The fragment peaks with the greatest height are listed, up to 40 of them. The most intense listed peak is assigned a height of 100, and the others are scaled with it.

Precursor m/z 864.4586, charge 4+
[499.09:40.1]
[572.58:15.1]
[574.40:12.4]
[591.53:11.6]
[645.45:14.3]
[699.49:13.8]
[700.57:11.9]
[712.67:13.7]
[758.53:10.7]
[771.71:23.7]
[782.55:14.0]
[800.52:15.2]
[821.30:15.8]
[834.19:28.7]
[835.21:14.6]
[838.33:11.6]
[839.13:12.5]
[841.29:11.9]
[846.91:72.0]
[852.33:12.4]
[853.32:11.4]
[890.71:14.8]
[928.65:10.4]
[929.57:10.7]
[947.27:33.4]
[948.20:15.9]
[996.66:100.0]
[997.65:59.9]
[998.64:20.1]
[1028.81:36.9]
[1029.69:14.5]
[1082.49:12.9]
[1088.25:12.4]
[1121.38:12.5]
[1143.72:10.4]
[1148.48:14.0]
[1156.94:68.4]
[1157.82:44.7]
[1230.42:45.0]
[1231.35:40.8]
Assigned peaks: 499.09 y9 2+, 572.58 y10 2+, 591.53 b11 2+, 699.49 y6, 712.67 b13 2+, 800.52 y7, 834.19 b15 2+, 838.33 y15 2+, 890.71 b16 2+, 947.27 b17 2+, 996.66 y9, 997.65 y9 13C, 1028.81 b18 2+, 1121.38 b20 2+, 1143.72 y10, 1156.94 b21 2+, 1230.42 b22 2+
Best match: AAIRDPDPVVFLENEILYGQAFPVTPQVLDK, probability 90%
PTMs: none
Calculated mass: 3453.8184 Da
Backbone bonds with an ion: 11 of 30
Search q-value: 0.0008
Organism: Chlamydomonas reinhardtii
Neutral mass: 3453.805 Da

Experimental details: The sample under study is from Chlamydomonas reinhardtii. The proteins underwent trypsin digestion. Fragment m/z values are accurate only to about 0.5.